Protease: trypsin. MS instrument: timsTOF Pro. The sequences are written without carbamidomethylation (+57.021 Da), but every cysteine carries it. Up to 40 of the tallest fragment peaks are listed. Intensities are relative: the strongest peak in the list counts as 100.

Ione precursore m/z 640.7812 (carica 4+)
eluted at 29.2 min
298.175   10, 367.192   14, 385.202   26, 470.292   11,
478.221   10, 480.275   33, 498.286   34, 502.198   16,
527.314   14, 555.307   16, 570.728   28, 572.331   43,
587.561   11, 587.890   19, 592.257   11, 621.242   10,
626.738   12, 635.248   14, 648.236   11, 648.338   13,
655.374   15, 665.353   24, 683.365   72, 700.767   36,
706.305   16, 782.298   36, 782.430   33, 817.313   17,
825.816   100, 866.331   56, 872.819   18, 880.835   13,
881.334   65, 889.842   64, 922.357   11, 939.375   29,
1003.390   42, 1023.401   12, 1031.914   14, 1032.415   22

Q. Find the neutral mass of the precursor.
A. 2559.096 Da [(m/z − 1.00728) × 4].

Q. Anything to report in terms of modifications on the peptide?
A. No reportable modification.

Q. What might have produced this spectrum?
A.
- PISSIGQVQSYMEHHCNNSTDR [secure, 99%]

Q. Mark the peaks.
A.
| m/z | ion |
|---|---|
| 478.221 | y4 |
| 592.257 | y5 |
| 706.305 | y6 |
| 866.331 | y7 |
| 1003.390 | y8 |
| 502.198 | y8++ |
| 570.728 | y9++ |
| 635.248 | y10++ |
| 700.767 | y11++ |
| 782.298 | y12++ |
| 825.816 | y13++ |
| 889.842 | y14++ |
| 939.375 | y15++ |
| 1031.914 | y17++ |
| 298.175 | b3 |
| 385.202 | b4 |
| 498.286 | b5 |
| 555.307 | b6 |
| 683.365 | b7 |
| 782.430 | b8 |
| 626.738 | y10-NH3++ |
| 880.835 | y14-H2O++ |
| 881.334 | y14-NH3++ |
| 1023.401 | y17-NH3++ |
| 367.192 | b4-H2O |
| 480.275 | b5-H2O |
| 665.353 | b7-H2O |
| 470.292 | a5 |
| 527.314 | a6 |
| 655.374 | a7 |
| 1032.415 | y17++ isotope |

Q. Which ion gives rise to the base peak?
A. The peak at m/z 825.816 is y13++: the last 13 residues (SYMEHHCNNSTDR), charge 2+.

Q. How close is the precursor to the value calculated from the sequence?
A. The calculated m/z equals 640.7880; accordingly, the error equals -10.7 ppm.